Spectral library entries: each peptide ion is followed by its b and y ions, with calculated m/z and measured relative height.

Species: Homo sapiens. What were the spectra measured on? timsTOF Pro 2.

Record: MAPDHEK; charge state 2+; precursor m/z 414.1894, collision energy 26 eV
203.085|40% <b2>;
413.214|49% <y3>;
528.241|30% <y4>;
625.294|100% <y5>;
696.331|56% <y6>

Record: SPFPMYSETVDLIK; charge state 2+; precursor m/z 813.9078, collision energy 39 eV
260.197|67% <y2>;
332.160|44% <b3>;
373.281|54% <y3>;
429.213|14% <b4>;
488.308|30% <y4>;
560.254|34% <b5>;
587.376|12% <y5>;
688.424|51% <y6>;
723.317|51% <b6>;
904.499|100% <y8>;
939.392|11% <b8>;
1040.439|12% <b9>;
1067.562|36% <y9>;
1198.602|14% <y10>;
1295.655|11% <y11>;
1480.703|11% <b13>

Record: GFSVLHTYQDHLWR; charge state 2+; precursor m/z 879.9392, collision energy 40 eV
292.129|100% <b3>;
361.198|47% <y2>;
391.198|42% <b4>;
474.282|70% <y3>;
504.282|62% <b5>;
611.341|61% <y4>;
641.341|67% <b6>;
726.368|19% <y5>;
742.388|45% <b7>;
854.427|36% <y6>;
905.452|44% <b8>;
1017.490|38% <y7>;
1033.510|94% <b9>;
1118.538|33% <y8>;
1255.597|84% <y9>;
1368.681|16% <y10>

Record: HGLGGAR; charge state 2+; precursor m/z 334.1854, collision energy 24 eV
303.178|29% <y3>;
308.172|11% <b3>;
360.199|30% <y4>;
365.193|11% <b4>;
422.215|25% <b5>;
473.283|64% <y5>;
493.252|53% <b6>;
530.305|100% <y6>

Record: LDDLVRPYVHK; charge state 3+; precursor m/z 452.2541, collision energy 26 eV
229.118|27% <b2>;
284.172|34% <y2>;
344.145|12% <b3>;
400.232|15% <y6++>;
449.767|23% <y7++>;
506.309|36% <y8++>;
563.822|46% <y9++>;
621.336|100% <y10++>;
643.356|38% <y5>;
712.399|7% <b6>;
799.457|12% <y6>;
898.526|6% <y7>;
972.515|6% <b8>

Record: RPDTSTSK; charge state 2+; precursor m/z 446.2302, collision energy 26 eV
234.145|100% <y2>;
254.161|66% <b2>;
335.193|19% <y3>;
369.188|81% <b3>;
422.225|86% <y4>;
470.236|81% <b4>;
523.272|58% <y5>;
557.268|44% <b5>;
638.299|16% <y6>;
658.315|19% <b6>;
745.348|80% <b7>

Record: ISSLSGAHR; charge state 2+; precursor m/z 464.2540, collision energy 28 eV
312.178|25% <y2>;
383.215|23% <y3>;
401.239|7% <b4>;
440.236|57% <y4>;
527.268|81% <y5>;
616.330|11% <b7>;
640.353|40% <y6>;
727.385|60% <y7>;
814.417|100% <y8>

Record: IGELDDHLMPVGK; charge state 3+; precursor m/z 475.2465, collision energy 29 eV
204.134|36% <y2>;
300.155|30% <b3>;
303.203|30% <y3>;
391.223|58% <y7++>;
400.255|100% <y4>;
413.239|37% <b4>;
506.250|78% <y9++>;
531.296|28% <y5>;
561.268|40% <b10++>;
562.792|56% <y10++>;
627.313|34% <y11++>;
644.380|21% <y6>;
655.824|38% <y12++>;
780.352|42% <b7>;
781.439|10% <y7>;
1011.493|45% <y9>;
1024.477|34% <b9>;
1124.577|10% <y10>

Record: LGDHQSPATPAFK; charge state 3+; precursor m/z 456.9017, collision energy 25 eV
231.639|53% <y4++>;
282.163|56% <y5++>;
294.181|34% <y2>;
365.218|19% <y3>;
366.208|41% <y7++>;
423.199|31% <b4>;
462.271|100% <y4>;
551.257|9% <b5>;
563.319|72% <y5>;
628.307|63% <y12++>;
634.356|18% <y6>;
638.289|53% <b6>;
731.409|37% <y7>;
735.342|35% <b7>;
806.379|39% <b8>;
818.441|8% <y8>;
946.499|26% <y9>

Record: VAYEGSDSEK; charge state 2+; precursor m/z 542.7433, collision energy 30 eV
334.176|43% <b3>;
363.187|44% <y3>;
463.219|9% <b4>;
478.214|23% <y4>;
520.240|41% <b5>;
565.246|34% <y5>;
622.268|100% <y6>;
751.310|75% <y7>;
914.374|67% <y8>;
985.411|31% <y9>

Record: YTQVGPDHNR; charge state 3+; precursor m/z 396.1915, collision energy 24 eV
213.614|31% <y3++>;
289.162|25% <y2>;
319.654|76% <y5++>;
348.165|54% <y6++>;
393.177|4% <b3>;
397.699|55% <y7++>;
426.221|55% <y3>;
492.245|9% <b4>;
512.252|31% <y9++>;
541.248|36% <y4>;
638.300|70% <y5>;
695.322|100% <y6>;
794.390|35% <y7>